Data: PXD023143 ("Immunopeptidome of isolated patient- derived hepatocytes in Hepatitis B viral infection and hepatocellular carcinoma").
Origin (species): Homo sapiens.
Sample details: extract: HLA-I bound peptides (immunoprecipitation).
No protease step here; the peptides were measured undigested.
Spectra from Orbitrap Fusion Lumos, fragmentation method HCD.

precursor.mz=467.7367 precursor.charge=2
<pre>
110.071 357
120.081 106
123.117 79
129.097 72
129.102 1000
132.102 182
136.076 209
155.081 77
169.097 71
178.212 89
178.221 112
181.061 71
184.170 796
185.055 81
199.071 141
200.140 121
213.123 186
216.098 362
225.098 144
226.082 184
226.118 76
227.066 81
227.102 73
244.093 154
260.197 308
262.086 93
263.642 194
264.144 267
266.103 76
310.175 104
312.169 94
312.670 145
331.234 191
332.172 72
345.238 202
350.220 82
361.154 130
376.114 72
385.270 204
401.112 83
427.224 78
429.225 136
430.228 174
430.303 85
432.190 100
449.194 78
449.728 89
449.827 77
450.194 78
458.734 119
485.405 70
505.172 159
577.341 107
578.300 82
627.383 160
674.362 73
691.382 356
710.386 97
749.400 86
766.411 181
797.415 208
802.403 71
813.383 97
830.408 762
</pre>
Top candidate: NENM(+15.99)VAKL
How sure: 0.99
Also possible: none found
Modified residues: oxidation on M4 | Chemical formula: C38H67N11O14S | Matched intensity: 26% | Backbone bonds with an ion: 6 of 7 | Protein: TATA element modulatory factor (TMF1, P82094) | Residues: 586-593 | Taxon: Homo sapiens | Measured neutral mass: 933.459 Da | Order taken from the database: N1-E2
Ion assignments:
- 216.098: a2
- 691.382: y6
- 260.197: y2
- 331.234: y3
- 226.082: b2-H2O
- 132.102: y1
- 627.383: y6-CH4SO
- 505.172: b4
- 244.093: b2
- 361.154: internal-NM(+15.99)V
- 458.734: precursor-H2O++
- 577.341: y5
- 432.190: internal-NM(+15.99)VA
- 430.303: y4
- 227.066: b2-NH3
- 674.362: y6-NH3